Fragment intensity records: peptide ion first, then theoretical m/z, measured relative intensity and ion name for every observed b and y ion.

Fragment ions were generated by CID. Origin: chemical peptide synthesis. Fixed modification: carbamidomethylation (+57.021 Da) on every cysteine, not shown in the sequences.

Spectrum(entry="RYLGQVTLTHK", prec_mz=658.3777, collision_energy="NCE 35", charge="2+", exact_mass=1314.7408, mzs=[284.172, 320.172, 349.713, 359.206, 385.219, 409.730, 413.743, 433.256, 442.253, 466.272, 490.277, 498.303, 516.795, 580.327, 585.325, 599.351, 618.336, 698.420, 717.404, 818.452, 826.478, 883.500, 931.536, 996.584, 1032.584, 1159.647, 1169.643], intensities=[0.13, 0.02, 0.01, 0.01, 0.14, 0.03, 0.02, 0.05, 0.01, 0.03, 0.04, 0.08, 0.07, 0.04, 0.57, 0.13, 0.17, 0.05, 0.19, 0.18, 0.02, 0.03, 0.48, 0.03, 1.00, 0.06, 0.27], ann=["y2", "b2", "y6^2+", "b6^2+", "y3", "b7^2+", "y7^2+", "b3", "y8^2+", "b8^2+", "b4", "y4", "b9^2+", "y10^2+", "b10^2+", "y5", "b5", "y6", "b6", "b7", "y7", "y8", "b8", "y9", "b9", "y10", "b10"])

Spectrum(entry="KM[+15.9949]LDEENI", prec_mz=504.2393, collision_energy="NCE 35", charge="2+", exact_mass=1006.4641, mzs=[246.145, 276.138, 375.187, 381.671, 389.222, 438.692, 619.257, 633.291, 732.341, 762.334, 876.377, 879.376], intensities=[0.19, 0.04, 0.06, 0.07, 0.14, 1.00, 0.07, 0.20, 0.05, 0.51, 0.77, 0.02], ann=["y2", "b2", "y3", "b6^2+", "b3", "b7^2+", "y5", "b5", "y6", "b6", "b7", "y7"])

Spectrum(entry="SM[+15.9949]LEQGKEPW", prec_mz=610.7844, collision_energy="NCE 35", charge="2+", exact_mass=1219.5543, mzs=[205.097, 235.075, 302.150, 348.159, 372.687, 431.193, 437.209, 460.213, 477.201, 493.751, 508.740, 559.287, 567.268, 605.260, 662.281, 744.367, 790.376, 873.410, 919.419, 986.494, 1016.472], intensities=[0.06, 0.07, 0.68, 0.08, 0.02, 0.45, 0.02, 0.06, 0.14, 0.14, 0.22, 0.07, 0.12, 0.02, 0.04, 0.06, 1.00, 0.09, 0.76, 0.13, 0.05], ann=["y1", "b2", "y2", "b3", "y6^2+", "y3", "y7^2+", "b8^2+", "b4", "y8^2+", "b9^2+", "y4", "y9^2+", "b5", "b6", "y6", "b7", "y7", "b8", "y8", "b9"])